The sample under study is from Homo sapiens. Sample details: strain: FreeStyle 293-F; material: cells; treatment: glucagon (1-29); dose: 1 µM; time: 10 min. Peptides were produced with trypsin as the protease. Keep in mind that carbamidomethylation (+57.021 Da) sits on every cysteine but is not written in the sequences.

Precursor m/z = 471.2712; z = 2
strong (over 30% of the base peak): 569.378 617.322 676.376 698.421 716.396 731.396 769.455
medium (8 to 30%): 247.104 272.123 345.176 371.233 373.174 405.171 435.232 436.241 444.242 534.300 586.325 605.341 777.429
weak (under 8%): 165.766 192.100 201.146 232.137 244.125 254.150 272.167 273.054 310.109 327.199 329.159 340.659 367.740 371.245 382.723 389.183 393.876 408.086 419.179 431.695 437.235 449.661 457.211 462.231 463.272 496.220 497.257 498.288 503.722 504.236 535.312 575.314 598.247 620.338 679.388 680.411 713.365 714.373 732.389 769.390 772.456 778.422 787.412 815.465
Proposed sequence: TAAEVVVPR
Estimated probability: 0.95
Chemical formula: C41H72N12O13
Calculated monoisotopic mass: 940.5342 Da
Precursor mass error: -6.7 ppm
Intensity explained: 31%
Bond coverage: 5 of 8
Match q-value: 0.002
Protein: Insulin-like growth factor 2 mRNA-binding protein 1 (IGF2BP1, Q9NZI8)
Position in protein: 517-525
Species: Homo sapiens
Measured neutral mass: 940.528 Da
Termini: one end was not made by the enzyme
Assignments: b(3) = 244.125; AAE internal = 272.123; y(2) = 272.167; a(4) = 345.176; y(3) = 371.245; b(4) = 373.174; y(5) = 569.378; y(6)-H2O = 680.411; y(6) = 698.421; y(7) = 769.455